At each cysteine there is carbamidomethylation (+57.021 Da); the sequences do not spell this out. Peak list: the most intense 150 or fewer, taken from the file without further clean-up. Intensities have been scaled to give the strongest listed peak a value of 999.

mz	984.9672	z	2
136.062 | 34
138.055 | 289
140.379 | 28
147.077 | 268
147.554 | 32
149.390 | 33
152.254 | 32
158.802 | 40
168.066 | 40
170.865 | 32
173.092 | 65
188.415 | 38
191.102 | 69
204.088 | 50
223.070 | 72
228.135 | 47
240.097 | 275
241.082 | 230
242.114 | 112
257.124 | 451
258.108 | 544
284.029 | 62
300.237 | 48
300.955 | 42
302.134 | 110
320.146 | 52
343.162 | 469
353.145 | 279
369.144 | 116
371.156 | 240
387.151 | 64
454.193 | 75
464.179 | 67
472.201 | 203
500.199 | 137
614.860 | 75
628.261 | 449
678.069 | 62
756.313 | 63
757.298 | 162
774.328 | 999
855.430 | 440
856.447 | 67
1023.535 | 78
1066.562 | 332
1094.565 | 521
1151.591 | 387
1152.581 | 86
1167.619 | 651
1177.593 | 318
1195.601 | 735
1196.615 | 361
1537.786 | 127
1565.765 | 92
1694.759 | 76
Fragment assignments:
ion	m/z
y1+	147.077
AT internal	173.092
b2+	228.135
PGS internal	242.114
y2-H2O+	257.124
y2-NH3+	258.108
b3+	343.162
PGSE internal	371.156
y3-NH3+	387.151
NDLE internal	472.201
PGSEE internal	500.199
PGSEEQ internal	628.261
y7-H2O+	756.313
y7-NH3+	757.298
y7+	774.328
b7+	855.430
b9+	1023.535
a10+	1066.562
b10+	1094.565
a11+	1167.619
b11-H2O+	1177.593
b11+	1195.601
b15+	1565.765
Candidate: LNDLENRPAATPGSEEQQ - 0.85
Mods: none | Error: +0.7 ppm | Share of listed intensity explained: 69% | Bonds covered: 8 of 17 | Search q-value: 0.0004 | Stretches of unproven order: L1-N2, L4-R7, P8-A9, P12-E15, E16-Q17

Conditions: Digestion: trypsin.